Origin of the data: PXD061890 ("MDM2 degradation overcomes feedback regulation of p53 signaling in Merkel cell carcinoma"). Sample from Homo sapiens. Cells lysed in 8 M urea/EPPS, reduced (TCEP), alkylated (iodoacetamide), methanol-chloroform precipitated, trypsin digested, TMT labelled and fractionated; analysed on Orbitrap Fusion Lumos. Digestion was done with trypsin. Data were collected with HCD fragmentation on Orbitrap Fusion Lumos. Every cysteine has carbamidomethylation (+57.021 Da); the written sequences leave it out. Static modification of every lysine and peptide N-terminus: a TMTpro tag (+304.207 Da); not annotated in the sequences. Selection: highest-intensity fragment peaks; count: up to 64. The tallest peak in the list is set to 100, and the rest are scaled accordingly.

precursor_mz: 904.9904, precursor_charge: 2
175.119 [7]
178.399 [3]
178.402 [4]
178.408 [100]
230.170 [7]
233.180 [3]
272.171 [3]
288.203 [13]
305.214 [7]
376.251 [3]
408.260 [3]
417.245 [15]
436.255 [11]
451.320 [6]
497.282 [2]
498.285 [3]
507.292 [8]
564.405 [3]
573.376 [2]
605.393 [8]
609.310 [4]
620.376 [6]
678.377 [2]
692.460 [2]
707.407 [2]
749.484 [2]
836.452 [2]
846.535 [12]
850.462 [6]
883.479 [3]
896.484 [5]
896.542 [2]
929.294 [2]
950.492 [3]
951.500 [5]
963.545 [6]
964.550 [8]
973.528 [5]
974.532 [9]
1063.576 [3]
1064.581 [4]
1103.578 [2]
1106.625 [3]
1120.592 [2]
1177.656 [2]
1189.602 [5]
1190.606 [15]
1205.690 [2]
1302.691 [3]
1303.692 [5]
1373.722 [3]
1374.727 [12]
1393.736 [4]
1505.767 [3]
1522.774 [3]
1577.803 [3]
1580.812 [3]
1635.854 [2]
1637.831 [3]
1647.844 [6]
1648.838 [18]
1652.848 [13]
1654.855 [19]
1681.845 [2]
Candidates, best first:
  MAISEGGLLTDEIR (99%)
Mods: only the fixed ones; Molecular formula: C71[13C]7H134N18[15N]2O26S; Calculated monoisotopic mass: 1807.9674 Da; Share of listed intensity explained: 26%; Backbone bonds with an ion: 10 of 13; Taxon: Homo sapiens
Annotation: [(417.25, "y3"), (288.20, "y2"), (1374.73, "b11-H2O"), (436.26, "b1"), (507.29, "b2"), (175.12, "y1"), (305.21, "whole tag"), (620.38, "b3"), (973.53, "y9"), (1189.60, "y11"), (896.48, "parent-NH3++"), (1373.72, "y13"), (950.49, "b7"), (408.26, "a1"), (1063.58, "b8"), (1302.69, "y12"), (707.41, "b4"), (836.45, "b5")]